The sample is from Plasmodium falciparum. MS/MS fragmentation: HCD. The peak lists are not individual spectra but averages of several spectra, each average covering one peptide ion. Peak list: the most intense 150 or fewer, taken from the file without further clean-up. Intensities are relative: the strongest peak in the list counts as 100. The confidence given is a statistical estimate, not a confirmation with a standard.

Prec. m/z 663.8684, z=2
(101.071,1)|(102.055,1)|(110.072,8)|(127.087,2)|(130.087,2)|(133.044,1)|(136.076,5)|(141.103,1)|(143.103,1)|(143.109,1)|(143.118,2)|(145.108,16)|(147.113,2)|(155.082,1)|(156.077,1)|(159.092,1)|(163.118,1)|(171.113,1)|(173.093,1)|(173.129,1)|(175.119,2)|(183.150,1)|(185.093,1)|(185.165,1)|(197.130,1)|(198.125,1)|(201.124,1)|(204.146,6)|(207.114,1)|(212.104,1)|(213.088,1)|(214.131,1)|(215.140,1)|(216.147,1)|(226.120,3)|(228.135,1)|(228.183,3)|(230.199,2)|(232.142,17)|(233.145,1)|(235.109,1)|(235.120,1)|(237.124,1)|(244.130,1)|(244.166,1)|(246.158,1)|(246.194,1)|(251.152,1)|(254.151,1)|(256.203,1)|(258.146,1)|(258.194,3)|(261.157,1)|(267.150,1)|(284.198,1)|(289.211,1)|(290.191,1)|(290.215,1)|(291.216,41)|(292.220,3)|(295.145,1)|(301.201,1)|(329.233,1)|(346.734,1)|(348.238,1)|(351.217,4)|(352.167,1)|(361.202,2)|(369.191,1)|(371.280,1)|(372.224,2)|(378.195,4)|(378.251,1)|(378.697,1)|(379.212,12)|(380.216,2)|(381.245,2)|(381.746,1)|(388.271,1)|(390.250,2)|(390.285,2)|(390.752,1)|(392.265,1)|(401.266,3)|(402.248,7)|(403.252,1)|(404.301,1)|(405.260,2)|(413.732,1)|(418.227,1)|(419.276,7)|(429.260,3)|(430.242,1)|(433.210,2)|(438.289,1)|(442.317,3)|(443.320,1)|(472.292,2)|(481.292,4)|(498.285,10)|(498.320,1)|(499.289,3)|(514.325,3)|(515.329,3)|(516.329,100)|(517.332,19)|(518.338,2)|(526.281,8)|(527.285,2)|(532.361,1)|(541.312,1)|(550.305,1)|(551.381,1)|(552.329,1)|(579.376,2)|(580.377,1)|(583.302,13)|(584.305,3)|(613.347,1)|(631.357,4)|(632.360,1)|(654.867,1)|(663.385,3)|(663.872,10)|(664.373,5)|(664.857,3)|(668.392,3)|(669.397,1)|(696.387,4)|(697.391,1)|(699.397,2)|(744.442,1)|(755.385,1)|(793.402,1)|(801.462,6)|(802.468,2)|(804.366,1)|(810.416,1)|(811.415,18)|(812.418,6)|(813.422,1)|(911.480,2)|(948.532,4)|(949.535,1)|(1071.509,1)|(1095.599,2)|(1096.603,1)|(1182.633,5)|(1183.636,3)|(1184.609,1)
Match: (itraq4)-SFFGLDPQK(itraq4)
How sure: 0.99
PTMs: an iTRAQ 4-plex tag on the N-terminus and an iTRAQ 4-plex tag on K9
Elemental formula: C57[13C]6H95N13[15N]2O16
Theoretical neutral mass: 1325.7223 Da
Explained intensity: 73%
Matched peaks: y1+ 291.216; y2+ 419.276; y3+ 516.329; y4+ 631.357; y5+ 744.442; y6+ 801.462; y7+ 948.532; y8+ 1095.599; b1+ 232.142; b2+ 379.212; b3+ 526.281; b4+ 583.302; b5+ 696.387; b6+ 811.415; y2-H2O+ 401.266; y2-NH3+ 402.248; y3-H2O+ 498.320; y4-H2O+ 613.347; b2-H2O+ 361.202; b6-H2O+ 793.402; a1+ 204.146; a2+ 351.217; a3+ 498.285; a5+ 668.392; precursor-H2O++ 654.867; precursor++ 663.872; int. GL-CO 143.118; int. GL 171.113; int. DP-CO 185.093; int. PQ-CO 198.125; int. DP 213.088; int. PQ 226.120; int. FF-CO 267.150; int. FF 295.145; int. FFG 352.167; int. FGLD 433.210; imm(Q) 101.071; intact tag 145.108; b1+ M+1 233.145; y1+ M+1 292.220; b2+ M+1 380.216; y2-NH3+ M+1 403.252; a3+ M+1 499.289; y3+ M+1 517.332; y3+ M+2 518.338; b3+ M+1 527.285; b4+ M+1 584.305; y4+ M+1 632.360; precursor++ M+1 664.373; a5+ M+1 669.397; b5+ M+1 697.391; y6+ M+1 802.468; b6+ M+1 812.418; b6+ M+2 813.422; y7+ M+1 949.535; y8+ M+1 1096.603